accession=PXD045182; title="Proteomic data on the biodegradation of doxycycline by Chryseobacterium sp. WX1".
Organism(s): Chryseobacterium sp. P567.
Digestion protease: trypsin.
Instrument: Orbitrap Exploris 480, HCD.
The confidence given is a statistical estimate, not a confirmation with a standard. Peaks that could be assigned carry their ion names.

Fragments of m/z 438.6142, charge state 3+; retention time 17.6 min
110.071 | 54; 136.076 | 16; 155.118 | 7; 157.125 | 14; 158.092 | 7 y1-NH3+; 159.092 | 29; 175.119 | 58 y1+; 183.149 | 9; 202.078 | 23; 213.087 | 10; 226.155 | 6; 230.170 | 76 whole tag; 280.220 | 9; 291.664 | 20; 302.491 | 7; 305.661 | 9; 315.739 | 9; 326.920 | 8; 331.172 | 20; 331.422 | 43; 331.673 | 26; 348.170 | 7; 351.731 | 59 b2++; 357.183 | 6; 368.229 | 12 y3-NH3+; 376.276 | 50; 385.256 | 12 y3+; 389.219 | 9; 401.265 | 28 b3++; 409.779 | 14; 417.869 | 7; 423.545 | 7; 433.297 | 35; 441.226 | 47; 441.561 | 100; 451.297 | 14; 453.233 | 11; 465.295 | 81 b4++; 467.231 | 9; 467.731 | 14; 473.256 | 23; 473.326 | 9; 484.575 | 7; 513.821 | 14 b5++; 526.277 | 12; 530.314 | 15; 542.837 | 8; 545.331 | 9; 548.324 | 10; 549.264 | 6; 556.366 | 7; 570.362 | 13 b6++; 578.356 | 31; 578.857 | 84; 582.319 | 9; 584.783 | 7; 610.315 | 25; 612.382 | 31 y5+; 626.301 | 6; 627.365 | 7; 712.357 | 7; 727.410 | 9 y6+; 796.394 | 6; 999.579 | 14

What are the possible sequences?
[TMT6plex]-K[TMT6plex]DVQPIR
Posterior probability: 0.99

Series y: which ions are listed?
y1, y3, y5 and y6.

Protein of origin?
PorT family protein (EU348_10875, A0A411DMS7, Chryseobacterium indologenes), residues 37 to 43.

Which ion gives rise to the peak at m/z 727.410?
The peak at m/z 727.410 comes from y6+, that is, the last 6 residues (DVQPIR), charge 1+.

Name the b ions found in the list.
b2, b3, b4, b5 and b6.